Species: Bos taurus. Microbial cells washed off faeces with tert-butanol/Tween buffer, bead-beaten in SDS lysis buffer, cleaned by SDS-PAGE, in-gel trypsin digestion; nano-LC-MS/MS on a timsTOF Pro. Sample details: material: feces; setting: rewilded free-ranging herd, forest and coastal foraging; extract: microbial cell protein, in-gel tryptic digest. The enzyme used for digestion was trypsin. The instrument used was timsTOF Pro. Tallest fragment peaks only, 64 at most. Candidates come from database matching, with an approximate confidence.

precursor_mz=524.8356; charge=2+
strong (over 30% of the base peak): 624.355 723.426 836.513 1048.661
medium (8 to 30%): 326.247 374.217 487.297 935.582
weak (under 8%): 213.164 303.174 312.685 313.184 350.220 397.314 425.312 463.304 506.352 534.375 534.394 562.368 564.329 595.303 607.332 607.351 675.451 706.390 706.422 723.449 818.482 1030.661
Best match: LVLVHLAQR, high
PTMs: none
Precursor error: +1.3 ppm
Explained intensity: 95%
Backbone bonds with an ion: 7 of 8
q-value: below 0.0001
Measured neutral mass: 1047.657 Da
Residues the ladder does not order: Q8-R9
Peak assignments: y2+ = 303.174, y3+ = 374.217, y4+ = 487.297, y5+ = 624.355, y5++ = 312.685, y6+ = 723.426, y7+ = 836.513, y8+ = 935.582, b3+ = 326.247, b4+ = 425.312, b5+ = 562.368, b6+ = 675.451, y5-NH3+ = 607.332, y6-NH3+ = 706.390, a4+ = 397.314, a5+ = 534.375, p+ = 1048.661, internal LVH = 350.220, internal LVHL = 463.304